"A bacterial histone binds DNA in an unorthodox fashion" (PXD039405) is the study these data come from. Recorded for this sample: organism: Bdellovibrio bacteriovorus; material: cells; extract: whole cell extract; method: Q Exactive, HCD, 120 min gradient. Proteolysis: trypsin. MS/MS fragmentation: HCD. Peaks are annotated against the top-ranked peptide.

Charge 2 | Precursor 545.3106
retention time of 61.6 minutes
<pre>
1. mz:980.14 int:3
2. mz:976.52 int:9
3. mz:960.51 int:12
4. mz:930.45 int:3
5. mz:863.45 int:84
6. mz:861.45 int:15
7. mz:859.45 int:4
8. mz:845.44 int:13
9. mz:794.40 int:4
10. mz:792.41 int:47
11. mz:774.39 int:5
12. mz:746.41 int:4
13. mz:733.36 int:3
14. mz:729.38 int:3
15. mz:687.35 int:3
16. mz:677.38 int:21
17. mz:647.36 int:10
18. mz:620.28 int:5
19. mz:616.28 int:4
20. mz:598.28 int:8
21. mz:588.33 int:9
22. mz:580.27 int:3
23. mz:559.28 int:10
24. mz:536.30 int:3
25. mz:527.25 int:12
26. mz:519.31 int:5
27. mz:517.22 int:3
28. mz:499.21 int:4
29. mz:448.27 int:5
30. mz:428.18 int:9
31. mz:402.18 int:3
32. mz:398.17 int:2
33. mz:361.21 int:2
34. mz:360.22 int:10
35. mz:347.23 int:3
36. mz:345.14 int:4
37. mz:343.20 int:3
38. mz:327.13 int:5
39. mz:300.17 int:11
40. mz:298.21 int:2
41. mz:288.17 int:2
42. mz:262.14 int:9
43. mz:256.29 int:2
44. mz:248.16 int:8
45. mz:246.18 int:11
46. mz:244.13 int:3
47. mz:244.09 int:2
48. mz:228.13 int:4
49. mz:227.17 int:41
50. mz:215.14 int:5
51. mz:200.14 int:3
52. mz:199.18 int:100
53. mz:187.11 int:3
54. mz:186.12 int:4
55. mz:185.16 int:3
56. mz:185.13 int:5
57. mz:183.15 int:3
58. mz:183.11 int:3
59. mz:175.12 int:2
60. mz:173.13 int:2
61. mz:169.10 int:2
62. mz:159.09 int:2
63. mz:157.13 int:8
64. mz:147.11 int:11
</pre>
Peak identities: 147.11 -> y1, 248.16 -> y2, 347.23 -> y3, 448.27 -> y4, 519.31 -> y5, 677.38 -> y7, 792.41 -> y8, 863.45 -> y9, 976.52 -> y10, 227.17 -> b2, 298.21 -> b3, 774.39 -> y8-H2O, 845.44 -> y9-H2O, 199.18 -> a2, 536.30 -> precursor-H2O^2, 157.13 -> int(LA-CO), 185.13 -> int(LA), 244.09 -> int(AN[Deamidated]G), 345.14 -> int(AN[Deamidated]GT)
Call: LLAN[Deamidated]GTATVTK
Estimated probability: 99%
Modifications: deamidation on N4
Molecular formula: C47H84N12O17
Share of listed intensity explained: 62%
Bonds covered: 9 of 10
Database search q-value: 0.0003
Protein: Uncharacterized protein (B9G79_07025, A0A1Z3ND97)
Position in protein: 367-377
Protein's organism: Bdellovibrio bacteriovorus
Precursor neutral mass: 1088.607 Da
Stretches of unproven order: G5-T6